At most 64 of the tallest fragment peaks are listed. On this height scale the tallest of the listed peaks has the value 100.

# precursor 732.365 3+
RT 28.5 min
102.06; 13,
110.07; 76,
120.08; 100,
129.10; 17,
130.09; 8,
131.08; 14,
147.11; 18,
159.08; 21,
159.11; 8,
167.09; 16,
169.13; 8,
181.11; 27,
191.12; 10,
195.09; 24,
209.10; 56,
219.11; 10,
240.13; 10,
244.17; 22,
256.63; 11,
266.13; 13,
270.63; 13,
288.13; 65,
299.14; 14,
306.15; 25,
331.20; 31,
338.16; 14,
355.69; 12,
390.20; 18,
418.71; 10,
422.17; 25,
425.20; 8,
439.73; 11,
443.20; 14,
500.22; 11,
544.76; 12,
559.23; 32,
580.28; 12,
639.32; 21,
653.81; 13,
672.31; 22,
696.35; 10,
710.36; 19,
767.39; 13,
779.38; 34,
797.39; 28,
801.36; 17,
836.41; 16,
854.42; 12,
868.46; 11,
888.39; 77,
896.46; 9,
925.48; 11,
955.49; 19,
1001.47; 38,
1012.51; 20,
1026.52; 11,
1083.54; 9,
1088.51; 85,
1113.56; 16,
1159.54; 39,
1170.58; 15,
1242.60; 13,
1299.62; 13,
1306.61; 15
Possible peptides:
- HAFSPVASVESASGETLH(+57.02)SPK: 0.55
- HAFSPVASVESASGE(+57.02)TLHSPK: 0.15
Too few site-determining ions to place the modification firmly.
Assigned peaks for the leading candidate:
102.06; 13 (imm E),
110.07; 76 (imm H),
120.08; 100 (imm F),
129.10; 17 (y1-18),
130.09; 8 (y1-17),
131.08; 14 (AS-28 internal),
147.11; 18 (y1),
159.08; 21 (AS internal),
159.11; 8 (unassigned),
167.09; 16 (unassigned),
169.13; 8 (unassigned),
181.11; 27 (a2),
191.12; 10 (AF-28 internal),
195.09; 24 (unassigned),
209.10; 56 (b2),
219.11; 10 (AF internal),
240.13; 10 (unassigned),
244.17; 22 (y2),
256.63; 11 (unassigned),
266.13; 13 (unassigned),
270.63; 13 (b5^2),
288.13; 65 (AFS-18 internal),
299.14; 14 (unassigned),
306.15; 25 (AFS internal),
331.20; 31 (y3),
338.16; 14 (b3-18),
355.69; 12 (b7^2),
390.20; 18 (b8-18^2),
418.71; 10 (unassigned),
422.17; 25 (unassigned),
425.20; 8 (b4-18),
439.73; 11 (b9-18^2),
443.20; 14 (b4),
500.22; 11 (unassigned),
544.76; 12 (unassigned),
559.23; 32 (unassigned),
580.28; 12 (unassigned),
639.32; 21 (b6),
653.81; 13 (unassigned),
672.31; 22 (unassigned),
696.35; 10 (unassigned),
710.36; 19 (b7),
767.39; 13 (unassigned),
779.38; 34 (b8-18),
797.39; 28 (b8),
801.36; 17 (unassigned),
836.41; 16 (unassigned),
854.42; 12 (unassigned),
868.46; 11 (y7),
888.39; 77 (unassigned),
896.46; 9 (b9),
925.48; 11 (y8),
955.49; 19 (unassigned),
1001.47; 38 (unassigned),
1012.51; 20 (y9),
1026.52; 11 (unassigned),
1083.54; 9 (y10),
1088.51; 85 (unassigned),
1113.56; 16 (unassigned),
1159.54; 39 (unassigned),
1170.58; 15 (y11),
1242.60; 13 (unassigned),
1299.62; 13 (y12),
1306.61; 15 (unassigned)

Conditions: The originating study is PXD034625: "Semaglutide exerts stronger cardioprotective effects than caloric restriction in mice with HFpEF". Derived from Mus musculus. Enzyme used for proteolysis: trypsin. The peptide ions were fragmented by HCD.